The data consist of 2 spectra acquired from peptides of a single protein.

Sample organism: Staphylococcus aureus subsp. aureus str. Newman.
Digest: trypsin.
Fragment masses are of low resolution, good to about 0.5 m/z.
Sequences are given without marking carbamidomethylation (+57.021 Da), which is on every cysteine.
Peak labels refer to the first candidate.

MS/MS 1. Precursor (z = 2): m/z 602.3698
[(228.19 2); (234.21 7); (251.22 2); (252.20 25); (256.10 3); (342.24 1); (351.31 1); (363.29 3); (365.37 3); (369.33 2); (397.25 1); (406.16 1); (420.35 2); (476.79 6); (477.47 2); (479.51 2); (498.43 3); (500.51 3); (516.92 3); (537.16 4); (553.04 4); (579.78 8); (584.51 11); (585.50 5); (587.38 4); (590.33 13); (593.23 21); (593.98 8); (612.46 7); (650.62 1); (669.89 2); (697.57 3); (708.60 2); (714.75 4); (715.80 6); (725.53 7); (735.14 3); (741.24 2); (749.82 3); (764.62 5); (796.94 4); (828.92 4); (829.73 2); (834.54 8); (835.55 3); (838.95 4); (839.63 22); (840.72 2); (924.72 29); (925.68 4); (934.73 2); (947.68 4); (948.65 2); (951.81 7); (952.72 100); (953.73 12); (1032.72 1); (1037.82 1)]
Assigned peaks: 234.21 (y_2-18), 252.20 (y_2), 351.31 (b_3), 365.37 (y_3), 498.43 (b_4), 584.51 (a_5), 593.23 (prec-18(2+)), 612.46 (b_5), 697.57 (a_6), 725.53 (b_6), 839.63 (b_7), 840.72 (b_7 13C), 924.72 (y_8), 925.68 (y_8 13C), 934.73 (b_8-18), 952.72 (b_8), 953.73 (b_8 13C), 1032.72 (b_9-17)
Best candidate: R(+10)IAFNINIPK(+8) (confidence 0.99)

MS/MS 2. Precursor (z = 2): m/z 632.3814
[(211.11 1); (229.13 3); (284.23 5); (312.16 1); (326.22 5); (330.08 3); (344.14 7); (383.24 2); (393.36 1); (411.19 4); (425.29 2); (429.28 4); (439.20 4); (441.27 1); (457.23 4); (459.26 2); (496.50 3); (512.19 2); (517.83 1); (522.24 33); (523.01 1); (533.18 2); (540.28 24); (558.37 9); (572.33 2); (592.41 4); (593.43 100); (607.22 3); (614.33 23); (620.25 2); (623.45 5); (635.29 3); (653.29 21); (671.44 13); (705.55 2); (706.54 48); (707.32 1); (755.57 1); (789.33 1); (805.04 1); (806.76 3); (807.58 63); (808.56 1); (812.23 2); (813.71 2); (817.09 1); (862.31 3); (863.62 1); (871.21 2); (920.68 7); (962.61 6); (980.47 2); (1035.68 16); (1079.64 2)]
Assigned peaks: 229.13 (b_2), 284.23 (y_2), 326.22 (b_3-18), 344.14 (b_3), 429.28 (a_4), 439.20 (b_4-18), 457.23 (b_4), 496.50 (y_4), 540.28 (b_5-18), 558.37 (b_5), 593.43 (y_5), 623.45 (prec-18(2+)), 653.29 (b_6-18), 671.44 (b_6), 706.54 (y_6), 807.58 (y_7), 808.56 (y_7 13C), 920.68 (y_8), 962.61 (b_9-18), 1035.68 (y_9), 1079.64 (b_10)
Best candidate: EVDLTLPLVVR(+10) (confidence 0.99)

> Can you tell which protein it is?
Succinate--CoA ligase [ADP-forming] subunit beta (sucC, A6QGE5).

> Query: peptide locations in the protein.
RIAFNINIPK (162-171), EVDLTLPLVVR (338-348).

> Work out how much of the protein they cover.
A total of 21 of 388 residues (5%).